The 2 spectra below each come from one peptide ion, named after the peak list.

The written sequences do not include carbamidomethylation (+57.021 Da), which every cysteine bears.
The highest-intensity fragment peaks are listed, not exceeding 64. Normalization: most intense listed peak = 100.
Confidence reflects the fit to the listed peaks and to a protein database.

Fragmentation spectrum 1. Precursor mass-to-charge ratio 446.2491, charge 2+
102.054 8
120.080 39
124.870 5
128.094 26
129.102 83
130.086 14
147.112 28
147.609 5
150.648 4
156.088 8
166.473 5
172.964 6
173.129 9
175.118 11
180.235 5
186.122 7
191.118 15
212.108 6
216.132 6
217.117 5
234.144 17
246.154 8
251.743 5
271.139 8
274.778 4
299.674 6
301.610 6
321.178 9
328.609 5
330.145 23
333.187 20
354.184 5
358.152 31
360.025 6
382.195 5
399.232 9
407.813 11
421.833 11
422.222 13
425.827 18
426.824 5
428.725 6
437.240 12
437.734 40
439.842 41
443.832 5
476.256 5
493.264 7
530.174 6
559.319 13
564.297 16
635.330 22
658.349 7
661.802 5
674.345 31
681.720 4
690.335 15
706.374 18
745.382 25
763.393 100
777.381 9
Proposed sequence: KGAAAATSSK
Est. probability: 0.99
Runners-up: none
Theoretical neutral mass: 890.4821 Da
Precursor mass error: +1.7 ppm
Intensity explained: 51%
Source protein: Leydig cell tumor 10 kDa protein homolog (C19orf53, Q9UNZ5)
Location: 87-96
Interpreted peaks: 129.102: y1-H2O, 130.086: y1-NH3, 147.112: y1, 186.122: b2, 191.118: b5-H2O++, 216.132: y2-H2O, 217.117: y2-NH3, 234.144: y2, 271.139: internal GAAA, 321.178: y3, 382.195: y9++, 399.232: b5, 422.222: y4, 437.240: precursor-H2O++, 437.734: precursor-NH3++, 493.264: y5, 564.297: y6, 635.330: y7, 658.349: b8, 706.374: y8, 745.382: b9, 763.393: y9

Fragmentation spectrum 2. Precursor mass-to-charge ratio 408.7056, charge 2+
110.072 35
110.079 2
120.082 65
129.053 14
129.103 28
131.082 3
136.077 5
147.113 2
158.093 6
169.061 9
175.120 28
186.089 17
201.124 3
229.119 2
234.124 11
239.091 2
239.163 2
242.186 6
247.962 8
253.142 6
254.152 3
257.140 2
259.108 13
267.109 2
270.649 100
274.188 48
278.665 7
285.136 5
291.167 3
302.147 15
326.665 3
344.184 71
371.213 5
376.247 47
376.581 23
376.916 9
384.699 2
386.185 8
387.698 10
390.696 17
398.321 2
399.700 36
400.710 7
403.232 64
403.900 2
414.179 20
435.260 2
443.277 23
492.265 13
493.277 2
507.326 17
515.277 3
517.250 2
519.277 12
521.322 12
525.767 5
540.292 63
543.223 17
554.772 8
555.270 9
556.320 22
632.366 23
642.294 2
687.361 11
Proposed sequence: [Acetyl]-SFHEVR
Est. probability: 0.98
Runners-up: none
Theoretical neutral mass: 815.3926 Da
Precursor mass error: +4.9 ppm
Intensity explained: 59%
Source protein: GTP-binding protein Rit1 (RIT1, Q92963)
Location: 107-112
Interpreted peaks: 110.072: H immonium, 120.082: F immonium, 158.093: y1-NH3, 175.120: y1, 201.124: internal EV-CO, 229.119: internal EV, 257.140: internal FH-CO, 259.108: b2-H2O, 267.109: internal HE, 270.649: y4++, 274.188: y2, 285.136: internal FH, 344.184: y5++, 386.185: a3, 399.700: precursor-H2O++, 403.232: y3, 414.179: b3, 540.292: y4, 543.223: b4, 642.294: b5, 687.361: y5

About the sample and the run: Taxonomy: Homo sapiens. Enzymatic digestion was performed using trypsin. Fragmentation type: HCD.